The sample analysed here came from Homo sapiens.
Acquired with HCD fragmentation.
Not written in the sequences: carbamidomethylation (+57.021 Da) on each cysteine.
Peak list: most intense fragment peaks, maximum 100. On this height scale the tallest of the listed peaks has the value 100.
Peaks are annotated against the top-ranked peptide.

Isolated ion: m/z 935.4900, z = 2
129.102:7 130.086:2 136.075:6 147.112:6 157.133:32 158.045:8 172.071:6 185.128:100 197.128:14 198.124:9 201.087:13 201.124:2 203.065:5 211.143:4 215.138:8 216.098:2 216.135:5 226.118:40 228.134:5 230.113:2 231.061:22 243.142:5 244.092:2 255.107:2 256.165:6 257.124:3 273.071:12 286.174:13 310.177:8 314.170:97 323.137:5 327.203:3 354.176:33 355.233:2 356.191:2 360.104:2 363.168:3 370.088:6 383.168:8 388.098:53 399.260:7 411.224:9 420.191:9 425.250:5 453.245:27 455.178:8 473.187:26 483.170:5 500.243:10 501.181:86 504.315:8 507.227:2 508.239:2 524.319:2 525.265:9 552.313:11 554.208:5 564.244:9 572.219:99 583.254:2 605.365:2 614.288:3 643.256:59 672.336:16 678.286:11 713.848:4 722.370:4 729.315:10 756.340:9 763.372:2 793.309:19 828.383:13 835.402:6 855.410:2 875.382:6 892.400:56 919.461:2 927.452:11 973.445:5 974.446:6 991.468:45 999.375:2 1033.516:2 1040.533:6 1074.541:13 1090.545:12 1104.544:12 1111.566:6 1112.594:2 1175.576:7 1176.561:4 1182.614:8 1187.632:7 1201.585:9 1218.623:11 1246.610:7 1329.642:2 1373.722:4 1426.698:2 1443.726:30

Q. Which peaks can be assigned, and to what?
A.
147.11 y1
310.18 y2
411.22 y3
525.27 y4
672.34 y5
835.40 y6
1090.55 y9
1218.62 y10
1443.73 y12
722.37 y12^2
185.13 b2
314.17 b3
129.10 y1-18
130.09 y1-17
508.24 y4-17
875.38 y7-17
974.45 y8-17
1201.59 y10-17
1329.64 y11-17
1426.70 y12-17
713.85 y12-17^2
157.13 a2
286.17 a3
256.17 internal VVG
327.20 internal QVV
354.18 internal PQQ
356.19 internal QQV
363.17 internal FNT
453.25 internal PQQV
552.31 internal PQQVV
136.08 immonium Y

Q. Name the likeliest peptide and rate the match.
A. LAEIPQQVVGYFNTYK
Assignment confidence: high
Also possible: none found

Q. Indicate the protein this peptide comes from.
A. Copine-3 (CPNE3, O75131), residues 508 to 523.